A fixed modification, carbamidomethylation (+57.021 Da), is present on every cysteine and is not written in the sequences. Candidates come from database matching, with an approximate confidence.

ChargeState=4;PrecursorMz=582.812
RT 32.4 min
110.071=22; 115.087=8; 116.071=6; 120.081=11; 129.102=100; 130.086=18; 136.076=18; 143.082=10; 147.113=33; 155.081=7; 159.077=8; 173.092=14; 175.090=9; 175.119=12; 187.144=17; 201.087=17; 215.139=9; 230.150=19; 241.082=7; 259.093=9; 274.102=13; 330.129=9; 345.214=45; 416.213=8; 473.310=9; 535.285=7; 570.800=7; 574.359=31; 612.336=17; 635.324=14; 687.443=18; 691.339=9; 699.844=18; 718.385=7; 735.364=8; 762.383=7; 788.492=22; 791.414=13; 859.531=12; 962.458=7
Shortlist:
1. KAESPVKEEAAEEAATITKPTK (secure)
Theoretical neutral mass: 2327.2220 Da
Matched intensity: 80%
Precursor neutral mass: 2327.219 Da
Stretches of unproven order: K1-S4, P5-V6, K7-A10, P20-T21
Marked peaks: 147.11: y1+, 345.21: y3+, 473.31: y4+, 574.36: y5+, 687.44: y6+, 788.49: y7+, 859.53: y8+, 416.21: b4+, 612.34: b6+, 535.29: b10++, 570.80: b11++, 635.32: b12++, 699.84: b13++, 735.36: b14++, 129.10: y1-H2O+, 130.09: y1-NH3+, 230.15: y2-H2O+, 116.07: y2-NH3++, 691.34: b13-NH3++, 115.09: int AA-CO, 143.08: int AA, 155.08: int AT-H2O, 173.09: int AT, 187.14: int TI-CO, 201.09: int AE, 215.14: int TI, 241.08: int EE-H2O, 259.09: int EE, 330.13: int EEA

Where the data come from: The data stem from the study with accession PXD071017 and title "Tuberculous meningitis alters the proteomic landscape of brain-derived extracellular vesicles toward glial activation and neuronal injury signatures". The sample was taken from Oryctolagus cuniculus. Sample conditions: material: brain-derived extracellular vesicles. Digestion: trypsin. Instrument of acquisition: Orbitrap Exploris 240.